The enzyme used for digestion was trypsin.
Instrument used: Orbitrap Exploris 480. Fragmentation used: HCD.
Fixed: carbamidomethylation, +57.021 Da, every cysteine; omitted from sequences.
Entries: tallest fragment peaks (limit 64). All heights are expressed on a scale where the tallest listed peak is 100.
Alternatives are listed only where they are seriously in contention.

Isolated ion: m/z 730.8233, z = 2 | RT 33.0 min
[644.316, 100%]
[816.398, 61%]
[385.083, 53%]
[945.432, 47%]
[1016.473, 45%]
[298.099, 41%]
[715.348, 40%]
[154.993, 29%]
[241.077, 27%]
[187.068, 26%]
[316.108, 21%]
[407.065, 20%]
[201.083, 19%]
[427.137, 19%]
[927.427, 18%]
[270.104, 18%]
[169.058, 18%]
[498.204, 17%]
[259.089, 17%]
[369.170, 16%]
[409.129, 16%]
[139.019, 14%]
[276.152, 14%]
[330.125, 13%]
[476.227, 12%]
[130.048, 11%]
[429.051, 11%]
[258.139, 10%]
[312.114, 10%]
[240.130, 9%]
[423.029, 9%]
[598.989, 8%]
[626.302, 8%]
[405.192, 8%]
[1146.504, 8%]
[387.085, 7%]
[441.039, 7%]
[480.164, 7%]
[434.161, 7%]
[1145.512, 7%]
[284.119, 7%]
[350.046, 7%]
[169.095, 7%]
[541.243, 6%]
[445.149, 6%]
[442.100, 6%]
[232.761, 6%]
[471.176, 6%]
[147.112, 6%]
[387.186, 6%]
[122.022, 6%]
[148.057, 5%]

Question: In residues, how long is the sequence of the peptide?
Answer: Its length is 14 residues.

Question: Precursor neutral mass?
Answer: A neutral mass of 1459.632 Da follows from (m/z − 1.00728) × 2.

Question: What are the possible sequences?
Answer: EGEEAETAPAAEEK
P(correct): 0.99

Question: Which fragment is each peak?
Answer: y6 = 644.316, y8 = 816.398, y9 = 945.432, y10 = 1016.473, b3-H2O = 298.099, y7 = 715.348, int. EE-H2O = 241.077, b2 = 187.068, b3 = 316.108, int. EA = 201.083, b4-H2O = 427.137, y9-H2O = 927.427, b2-H2O = 169.058, int. EE = 259.089, int. PAAE = 369.170, y2 = 276.152, int. EEA = 330.125, y4 = 476.227, y2-H2O = 258.139, int. EEA-H2O = 312.114, int. APA = 240.130, y6-H2O = 626.302, y3 = 405.192, y11 = 1145.512, int. AP = 169.095, b4 = 445.149, y1 = 147.112, y3-H2O = 387.186